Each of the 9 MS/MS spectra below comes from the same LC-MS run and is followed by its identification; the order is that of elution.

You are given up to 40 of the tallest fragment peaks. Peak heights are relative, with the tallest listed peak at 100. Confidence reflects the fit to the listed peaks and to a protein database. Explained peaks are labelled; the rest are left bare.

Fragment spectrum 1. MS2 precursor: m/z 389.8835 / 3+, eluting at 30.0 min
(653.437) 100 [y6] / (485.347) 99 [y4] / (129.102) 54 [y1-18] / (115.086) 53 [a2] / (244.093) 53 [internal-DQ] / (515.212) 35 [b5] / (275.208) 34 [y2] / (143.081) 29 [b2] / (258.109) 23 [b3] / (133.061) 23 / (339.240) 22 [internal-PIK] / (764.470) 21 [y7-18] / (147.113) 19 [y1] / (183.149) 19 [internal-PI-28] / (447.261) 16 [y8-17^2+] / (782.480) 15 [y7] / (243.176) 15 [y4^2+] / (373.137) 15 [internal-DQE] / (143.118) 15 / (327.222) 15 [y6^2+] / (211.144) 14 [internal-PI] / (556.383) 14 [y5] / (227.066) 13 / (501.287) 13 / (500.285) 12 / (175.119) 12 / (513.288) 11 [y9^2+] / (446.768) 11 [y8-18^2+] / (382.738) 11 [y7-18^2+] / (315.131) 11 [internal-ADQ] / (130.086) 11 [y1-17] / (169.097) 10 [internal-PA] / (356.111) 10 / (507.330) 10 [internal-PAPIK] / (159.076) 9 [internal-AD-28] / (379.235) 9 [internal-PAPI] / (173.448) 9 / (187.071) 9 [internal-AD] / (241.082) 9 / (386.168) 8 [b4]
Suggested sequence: AADQEPAPIKK - confident

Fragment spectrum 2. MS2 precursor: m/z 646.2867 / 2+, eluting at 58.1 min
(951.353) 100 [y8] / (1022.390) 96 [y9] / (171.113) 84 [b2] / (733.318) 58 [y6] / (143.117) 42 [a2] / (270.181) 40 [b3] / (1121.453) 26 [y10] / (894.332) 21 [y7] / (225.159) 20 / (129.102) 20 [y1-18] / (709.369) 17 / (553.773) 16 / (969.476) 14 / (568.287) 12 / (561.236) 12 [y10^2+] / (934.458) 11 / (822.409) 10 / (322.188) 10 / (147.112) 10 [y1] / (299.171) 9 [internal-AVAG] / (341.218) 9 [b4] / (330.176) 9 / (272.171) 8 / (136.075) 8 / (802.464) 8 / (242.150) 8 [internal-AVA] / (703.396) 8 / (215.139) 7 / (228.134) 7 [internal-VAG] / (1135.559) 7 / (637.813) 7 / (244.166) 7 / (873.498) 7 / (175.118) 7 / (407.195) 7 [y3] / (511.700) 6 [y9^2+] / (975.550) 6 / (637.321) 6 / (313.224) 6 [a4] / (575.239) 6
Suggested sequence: VAVAGC[+58.0055]PNDC[+58.0055]VK - fairly confident

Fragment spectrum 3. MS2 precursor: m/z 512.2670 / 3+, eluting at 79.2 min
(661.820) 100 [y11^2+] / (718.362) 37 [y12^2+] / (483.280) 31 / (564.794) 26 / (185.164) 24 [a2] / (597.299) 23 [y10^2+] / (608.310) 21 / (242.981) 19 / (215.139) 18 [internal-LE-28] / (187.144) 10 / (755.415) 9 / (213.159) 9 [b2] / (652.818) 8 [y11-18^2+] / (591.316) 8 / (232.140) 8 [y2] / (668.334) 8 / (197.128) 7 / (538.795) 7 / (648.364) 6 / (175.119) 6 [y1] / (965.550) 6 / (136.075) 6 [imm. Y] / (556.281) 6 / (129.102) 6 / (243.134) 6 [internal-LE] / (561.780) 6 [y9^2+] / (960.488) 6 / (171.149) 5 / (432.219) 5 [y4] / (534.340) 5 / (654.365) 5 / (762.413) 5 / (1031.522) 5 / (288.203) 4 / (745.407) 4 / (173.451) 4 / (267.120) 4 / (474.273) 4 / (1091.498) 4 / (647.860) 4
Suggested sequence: VLEAYRELEAEGR - confident

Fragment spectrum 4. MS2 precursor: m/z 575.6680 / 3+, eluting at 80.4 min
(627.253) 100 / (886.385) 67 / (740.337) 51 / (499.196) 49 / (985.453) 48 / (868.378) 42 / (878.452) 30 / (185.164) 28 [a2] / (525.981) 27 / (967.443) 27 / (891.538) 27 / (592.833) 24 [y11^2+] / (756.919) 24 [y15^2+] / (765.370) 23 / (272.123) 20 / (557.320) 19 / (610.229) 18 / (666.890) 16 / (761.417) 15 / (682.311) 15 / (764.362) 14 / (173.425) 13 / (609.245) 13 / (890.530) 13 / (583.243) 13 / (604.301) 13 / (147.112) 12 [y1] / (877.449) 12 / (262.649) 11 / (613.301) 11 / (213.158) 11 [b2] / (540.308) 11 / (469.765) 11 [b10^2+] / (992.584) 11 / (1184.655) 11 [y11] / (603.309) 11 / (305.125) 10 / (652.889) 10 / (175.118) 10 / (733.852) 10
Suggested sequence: VLGLSAPDGKITAQQVK - fairly confident

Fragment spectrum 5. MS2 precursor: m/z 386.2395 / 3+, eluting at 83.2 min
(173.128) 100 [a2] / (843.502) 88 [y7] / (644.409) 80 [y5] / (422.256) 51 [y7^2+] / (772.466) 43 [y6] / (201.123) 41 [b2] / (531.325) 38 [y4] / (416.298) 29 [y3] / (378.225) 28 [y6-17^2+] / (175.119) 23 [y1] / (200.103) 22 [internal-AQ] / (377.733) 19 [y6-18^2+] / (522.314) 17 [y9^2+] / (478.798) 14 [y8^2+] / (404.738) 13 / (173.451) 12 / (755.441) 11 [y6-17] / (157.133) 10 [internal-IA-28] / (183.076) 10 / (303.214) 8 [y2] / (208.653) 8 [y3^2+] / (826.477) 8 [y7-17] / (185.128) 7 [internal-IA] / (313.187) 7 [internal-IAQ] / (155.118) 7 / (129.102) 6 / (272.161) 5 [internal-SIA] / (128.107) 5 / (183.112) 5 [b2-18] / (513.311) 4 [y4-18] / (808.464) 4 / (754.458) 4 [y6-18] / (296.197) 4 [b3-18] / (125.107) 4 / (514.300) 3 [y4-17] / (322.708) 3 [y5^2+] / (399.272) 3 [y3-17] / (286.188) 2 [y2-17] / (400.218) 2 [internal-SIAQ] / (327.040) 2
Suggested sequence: LSIAQLDLKR - confident

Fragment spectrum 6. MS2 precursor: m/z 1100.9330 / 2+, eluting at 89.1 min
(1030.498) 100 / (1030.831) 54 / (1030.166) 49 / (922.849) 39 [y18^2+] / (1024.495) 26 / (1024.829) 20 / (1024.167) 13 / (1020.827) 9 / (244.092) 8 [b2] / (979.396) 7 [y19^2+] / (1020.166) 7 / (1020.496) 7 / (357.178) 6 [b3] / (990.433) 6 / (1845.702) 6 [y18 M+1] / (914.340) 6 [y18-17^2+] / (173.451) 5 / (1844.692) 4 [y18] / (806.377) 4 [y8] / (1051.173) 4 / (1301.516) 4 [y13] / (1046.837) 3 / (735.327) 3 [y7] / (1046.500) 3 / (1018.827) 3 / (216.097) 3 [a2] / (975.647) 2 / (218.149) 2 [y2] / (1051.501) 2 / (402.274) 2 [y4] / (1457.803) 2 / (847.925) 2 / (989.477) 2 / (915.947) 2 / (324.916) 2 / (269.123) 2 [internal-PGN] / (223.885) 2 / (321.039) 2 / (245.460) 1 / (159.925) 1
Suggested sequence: NELPGNNC[+58.0055]GGC[+58.0055]GYAGC[+58.0055]DALAK - fairly confident

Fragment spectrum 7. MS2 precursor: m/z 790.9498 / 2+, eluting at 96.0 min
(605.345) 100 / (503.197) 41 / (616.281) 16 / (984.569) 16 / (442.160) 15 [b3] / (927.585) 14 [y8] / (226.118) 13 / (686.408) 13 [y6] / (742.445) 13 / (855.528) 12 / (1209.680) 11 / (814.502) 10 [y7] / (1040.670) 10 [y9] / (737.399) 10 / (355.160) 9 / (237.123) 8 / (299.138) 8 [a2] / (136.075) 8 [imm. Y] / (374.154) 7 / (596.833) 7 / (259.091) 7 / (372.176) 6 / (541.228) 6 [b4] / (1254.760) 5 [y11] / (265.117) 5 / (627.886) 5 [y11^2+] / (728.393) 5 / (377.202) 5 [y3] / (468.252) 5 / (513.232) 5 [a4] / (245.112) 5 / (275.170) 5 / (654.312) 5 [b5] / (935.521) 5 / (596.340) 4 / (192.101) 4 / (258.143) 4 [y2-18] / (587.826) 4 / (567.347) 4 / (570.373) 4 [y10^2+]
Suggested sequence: YYDVILKPVITEK - confident

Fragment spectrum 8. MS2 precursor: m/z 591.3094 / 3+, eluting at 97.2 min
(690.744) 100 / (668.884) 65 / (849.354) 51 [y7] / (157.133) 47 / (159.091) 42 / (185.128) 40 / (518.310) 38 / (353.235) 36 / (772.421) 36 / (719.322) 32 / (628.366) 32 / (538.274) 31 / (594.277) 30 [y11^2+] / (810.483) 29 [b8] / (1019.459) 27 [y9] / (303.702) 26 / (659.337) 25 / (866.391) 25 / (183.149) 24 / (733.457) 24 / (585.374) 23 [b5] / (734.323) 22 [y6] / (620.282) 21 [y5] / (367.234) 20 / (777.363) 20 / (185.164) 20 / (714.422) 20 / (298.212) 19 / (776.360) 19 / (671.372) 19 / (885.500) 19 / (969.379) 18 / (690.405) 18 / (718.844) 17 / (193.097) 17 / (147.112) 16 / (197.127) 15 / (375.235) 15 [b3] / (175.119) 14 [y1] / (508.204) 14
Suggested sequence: FKVPIPAGIDNGQC[+58.0055]VR - fairly confident

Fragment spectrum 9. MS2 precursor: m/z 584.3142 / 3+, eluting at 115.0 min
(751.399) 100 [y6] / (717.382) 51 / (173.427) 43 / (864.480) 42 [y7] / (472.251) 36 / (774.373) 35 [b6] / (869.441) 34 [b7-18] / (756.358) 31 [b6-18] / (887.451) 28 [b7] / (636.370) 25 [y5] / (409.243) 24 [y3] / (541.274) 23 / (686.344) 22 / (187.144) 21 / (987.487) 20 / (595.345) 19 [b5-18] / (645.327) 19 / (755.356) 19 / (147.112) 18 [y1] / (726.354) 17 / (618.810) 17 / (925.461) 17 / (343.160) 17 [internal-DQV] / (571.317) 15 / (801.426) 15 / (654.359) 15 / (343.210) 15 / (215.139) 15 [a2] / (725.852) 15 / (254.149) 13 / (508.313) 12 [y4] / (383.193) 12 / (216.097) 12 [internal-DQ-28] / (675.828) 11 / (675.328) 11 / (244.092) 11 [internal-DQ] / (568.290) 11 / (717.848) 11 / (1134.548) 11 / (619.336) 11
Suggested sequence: ELKEIC[+58.0055]LLDQVYVK - fairly confident

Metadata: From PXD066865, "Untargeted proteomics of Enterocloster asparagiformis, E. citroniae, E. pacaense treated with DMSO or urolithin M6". Study of urolithin metabolism by gut Enterocloster species. Cultures of E. asparagiformis, E. citroniae and E. pacaense were treated with urolithin M6 or DMSO vehicle, and untargeted proteomics was used to find proteins induced by the urolithin, leading to a 10-hydroxy urolithin dehydroxylase operon (uxd). Sample conditions: material: cell lysate; treatment: vehicle (DMSO); time: 4 h. The digesting enzyme was trypsin. Instrument of acquisition: Orbitrap Fusion.